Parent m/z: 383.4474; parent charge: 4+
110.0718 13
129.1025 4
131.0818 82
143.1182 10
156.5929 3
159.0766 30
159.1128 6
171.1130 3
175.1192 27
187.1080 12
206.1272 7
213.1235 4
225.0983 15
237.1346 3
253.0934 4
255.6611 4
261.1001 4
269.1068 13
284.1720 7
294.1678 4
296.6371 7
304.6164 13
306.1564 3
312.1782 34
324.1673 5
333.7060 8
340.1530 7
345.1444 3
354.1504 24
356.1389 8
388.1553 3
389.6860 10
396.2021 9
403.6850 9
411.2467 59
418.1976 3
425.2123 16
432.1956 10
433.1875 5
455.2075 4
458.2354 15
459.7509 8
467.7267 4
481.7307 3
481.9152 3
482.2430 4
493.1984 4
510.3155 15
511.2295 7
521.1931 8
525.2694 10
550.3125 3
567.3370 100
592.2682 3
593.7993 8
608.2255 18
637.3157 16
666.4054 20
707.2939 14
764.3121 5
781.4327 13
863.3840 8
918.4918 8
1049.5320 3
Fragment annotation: [(175.1192, "y1 +R"), (312.1782, "y2 +H"), (156.5929, "y2(2+)"), (411.2467, "y3 +V"), (206.1272, "y3(2+)"), (510.3155, "y4 +V"), (255.6611, "y4(2+)"), (567.3370, "y5 +G"), (284.1720, "y5(2+)"), (666.4054, "y6 +V"), (333.7060, "y6(2+)"), (781.4327, "y7 +D"), (918.4918, "y8 +H"), (459.7509, "y8(2+)"), (1049.5320, "y9 +M"), (525.2694, "y9(2+)"), (593.7993, "y10(2+) +H"), (396.2021, "y10(3+)"), (637.3157, "y11(2+) +S"), (425.2123, "y11(3+)"), (458.2354, "y12(3+) +V"), (481.9152, "y13(3+) +A"), (159.0766, "b2 +SA"), (433.1875, "b8(2+)"), (511.2295, "b10(2+) +VG"), (294.1678, "y2-H2O"), (550.3125, "y5-NH3"), (131.0818, "a2"), (143.1182, "int. AV-CO"), (159.1128, "int. VS-CO"), (171.1130, "int. AV"), (187.1080, "int. VS"), (225.0983, "int. SH"), (237.1346, "int. VH"), (253.0934, "int. HD"), (269.1068, "int. HM"), (306.1564, "int. VSH-H2O"), (324.1673, "int. VSH"), (356.1389, "int. SHM"), (455.2075, "int. VSHM"), (493.1984, "int. SHMH"), (521.1931, "int. HMHD"), (110.0718, "imm(H)")]
Plausible peptides:
1. SAVSHMHDVGVVHR | near certain, 99%
PTMs: none
Calculated monoisotopic mass: 1529.7521 Da
Precursor error: +5.5 ppm
Matched intensity: 80%
Backbone bonds with an ion: 13 of 13
Protein: Ribosomal protein S6 kinase alpha-5 (RPS6KA5, O75582)
Taxon: Homo sapiens

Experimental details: Organism of origin: Homo sapiens. Ions fragmented via HCD.